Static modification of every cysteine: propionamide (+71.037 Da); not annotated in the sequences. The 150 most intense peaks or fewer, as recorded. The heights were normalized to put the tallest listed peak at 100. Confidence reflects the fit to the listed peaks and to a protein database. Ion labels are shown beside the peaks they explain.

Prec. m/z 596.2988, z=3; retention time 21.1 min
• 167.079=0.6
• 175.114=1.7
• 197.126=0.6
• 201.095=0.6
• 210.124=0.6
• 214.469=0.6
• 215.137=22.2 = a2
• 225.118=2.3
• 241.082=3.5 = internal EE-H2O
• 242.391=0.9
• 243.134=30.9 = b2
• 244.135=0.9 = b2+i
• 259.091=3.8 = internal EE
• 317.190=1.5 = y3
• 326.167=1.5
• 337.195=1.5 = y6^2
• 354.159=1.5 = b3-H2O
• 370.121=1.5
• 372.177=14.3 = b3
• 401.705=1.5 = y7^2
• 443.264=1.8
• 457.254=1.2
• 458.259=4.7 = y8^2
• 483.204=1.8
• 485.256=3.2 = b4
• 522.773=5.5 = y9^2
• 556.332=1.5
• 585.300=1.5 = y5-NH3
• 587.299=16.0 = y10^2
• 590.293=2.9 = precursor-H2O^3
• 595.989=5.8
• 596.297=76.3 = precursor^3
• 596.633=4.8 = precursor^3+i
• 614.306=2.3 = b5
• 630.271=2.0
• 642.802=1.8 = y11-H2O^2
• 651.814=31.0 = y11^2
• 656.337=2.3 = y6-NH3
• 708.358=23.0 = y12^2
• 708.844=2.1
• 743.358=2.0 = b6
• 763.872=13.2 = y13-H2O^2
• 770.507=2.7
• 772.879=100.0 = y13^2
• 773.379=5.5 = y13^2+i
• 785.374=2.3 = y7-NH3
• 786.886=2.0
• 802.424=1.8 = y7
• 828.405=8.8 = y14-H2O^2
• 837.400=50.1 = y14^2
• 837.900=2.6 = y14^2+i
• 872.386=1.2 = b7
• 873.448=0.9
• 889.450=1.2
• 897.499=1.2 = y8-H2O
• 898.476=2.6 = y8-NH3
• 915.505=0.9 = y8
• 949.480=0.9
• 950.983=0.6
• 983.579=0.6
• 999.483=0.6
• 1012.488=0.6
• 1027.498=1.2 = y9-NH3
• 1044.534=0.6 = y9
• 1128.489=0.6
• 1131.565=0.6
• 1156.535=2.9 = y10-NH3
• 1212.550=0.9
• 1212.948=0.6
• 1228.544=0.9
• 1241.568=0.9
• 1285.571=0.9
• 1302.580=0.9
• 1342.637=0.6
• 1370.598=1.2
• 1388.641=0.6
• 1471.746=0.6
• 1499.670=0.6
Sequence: IEELEEELEAERAAR (tentative, 50%); or IEELEEEIEAERAAR (tentative, 50%)
I/L variants: identical fragment masses.
Neutral mass: 1785.875 Da

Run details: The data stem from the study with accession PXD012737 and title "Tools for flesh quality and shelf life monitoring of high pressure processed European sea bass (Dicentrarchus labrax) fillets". Species: Dicentrarchus labrax. Sample details: run type: pooled QC. The peptides result from digestion with trypsin. Data acquired on TripleTOF 5600.